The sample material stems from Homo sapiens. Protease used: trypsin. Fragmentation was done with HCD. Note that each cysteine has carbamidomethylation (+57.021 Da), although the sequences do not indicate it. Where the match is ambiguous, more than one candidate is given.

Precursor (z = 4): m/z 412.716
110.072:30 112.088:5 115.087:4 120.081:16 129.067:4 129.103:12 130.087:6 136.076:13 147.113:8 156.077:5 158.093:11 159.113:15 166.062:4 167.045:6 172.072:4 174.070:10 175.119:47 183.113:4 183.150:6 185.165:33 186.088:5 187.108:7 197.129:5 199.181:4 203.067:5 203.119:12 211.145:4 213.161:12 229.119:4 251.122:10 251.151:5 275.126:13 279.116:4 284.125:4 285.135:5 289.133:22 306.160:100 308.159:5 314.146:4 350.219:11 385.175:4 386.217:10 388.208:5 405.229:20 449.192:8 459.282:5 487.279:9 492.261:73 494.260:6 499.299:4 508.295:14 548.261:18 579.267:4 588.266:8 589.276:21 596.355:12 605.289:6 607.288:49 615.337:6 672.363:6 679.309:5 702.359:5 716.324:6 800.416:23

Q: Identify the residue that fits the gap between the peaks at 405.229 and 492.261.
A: Observed 87.032, residue mass 87.032, matched to serine (S).

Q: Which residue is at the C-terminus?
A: R, arginine.

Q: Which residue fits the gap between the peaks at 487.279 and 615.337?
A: Observed difference: 128.058. Matching residue: glutamine (Q). Residue mass: 128.059.

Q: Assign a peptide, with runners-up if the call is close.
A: VLHHQGQQLDSVMR, probability 99%

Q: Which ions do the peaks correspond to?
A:
175.119 y1
306.160 y2
405.229 y3
203.119 y3++
492.261 y4
607.288 y5
213.161 b2
350.219 b3
487.279 b4
615.337 b5
672.363 b6
800.416 b7
158.093 y1-NH3
289.133 y2-NH3
589.276 y5-H2O
702.359 y6-H2O
185.165 a2
459.282 a4
159.113 internal-SV-CO
186.088 internal-QG
187.108 internal-SV
203.067 internal-DS
229.119 internal-LD
251.151 internal-LH
275.126 internal-HH
314.146 internal-QGQ
388.208 internal-LHH
110.072 imm(H)
112.088 imm(R-NH3)

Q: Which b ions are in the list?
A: b2, b3, b4, b5, b6 and b7.

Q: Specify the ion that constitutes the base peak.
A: At m/z 306.160 the ion is y2, which denotes the last 2 residues (MR), charge 1+.

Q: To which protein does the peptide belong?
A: Synaptosomal-associated protein 47 (SNAP47, Q5SQN1), residues 184 to 197.